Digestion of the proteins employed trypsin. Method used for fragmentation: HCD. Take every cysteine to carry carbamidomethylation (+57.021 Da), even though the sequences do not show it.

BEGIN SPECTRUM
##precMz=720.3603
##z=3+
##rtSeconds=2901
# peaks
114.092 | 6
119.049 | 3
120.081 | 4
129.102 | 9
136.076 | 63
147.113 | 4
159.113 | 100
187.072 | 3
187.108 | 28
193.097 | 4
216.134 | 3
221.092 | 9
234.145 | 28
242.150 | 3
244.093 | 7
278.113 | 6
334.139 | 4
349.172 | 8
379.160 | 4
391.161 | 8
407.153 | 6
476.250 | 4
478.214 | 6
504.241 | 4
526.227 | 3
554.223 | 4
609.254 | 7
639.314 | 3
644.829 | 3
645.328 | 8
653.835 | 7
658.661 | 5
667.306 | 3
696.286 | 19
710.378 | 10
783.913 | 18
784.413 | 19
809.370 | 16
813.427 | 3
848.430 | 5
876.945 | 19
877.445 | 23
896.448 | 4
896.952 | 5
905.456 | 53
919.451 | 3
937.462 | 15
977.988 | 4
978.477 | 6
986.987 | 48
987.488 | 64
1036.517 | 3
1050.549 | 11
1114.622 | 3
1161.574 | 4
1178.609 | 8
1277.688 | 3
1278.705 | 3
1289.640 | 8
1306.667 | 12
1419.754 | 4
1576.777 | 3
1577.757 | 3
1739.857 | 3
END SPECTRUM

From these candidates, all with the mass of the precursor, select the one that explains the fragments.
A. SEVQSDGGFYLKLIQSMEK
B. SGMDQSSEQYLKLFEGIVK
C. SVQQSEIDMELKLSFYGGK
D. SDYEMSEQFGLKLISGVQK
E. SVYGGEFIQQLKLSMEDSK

The answer is SVYGGEFIQQLKLSMEDSK, option E.

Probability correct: 99%
Peak identities: {"a2+": 159.113, "y17++ isotope": 987.488, "Imm-Y": 136.076, "y16++": 905.456, "y17++": 986.987, "y2+": 234.145, "b2+": 187.108, "y15++ isotope": 877.445, "y15++": 876.945, "y13++ isotope": 784.413, "y6+": 696.286, "y13++": 783.913, "y7+": 809.370, "y8+": 937.462, "y11+": 1306.667, "y9+": 1050.549, "y12++": 710.378, "internal-YG": 221.092, "y1-H2O+": 129.102, "y10+": 1178.609, "y3+": 349.172, "internal-GGEF": 391.161, "y11-NH3+": 1289.640, "y11-NH3++": 645.328, "internal-GGE": 244.093, "y5+": 609.254, "y11++": 653.835, "y4+": 478.214, "internal-YGG": 278.113, "y17-NH3++": 978.477, "internal-YGGE": 407.153, "y14++": 848.430, "b16-H2O++": 896.952, "y12+": 1419.754, "y1+": 147.113, "Imm-F": 120.081, "y10-NH3+": 1161.574, "internal-GEF": 334.139, "internal-YG-CO": 193.097, "y16-H2O++": 896.448, "y17-H2O++": 977.988, "y2-H2O+": 216.134, "y11-H2O++": 644.829, "internal-IQ": 242.150, "y18++": 1036.517, "internal-GE": 187.072, "y8-H2O+": 919.451}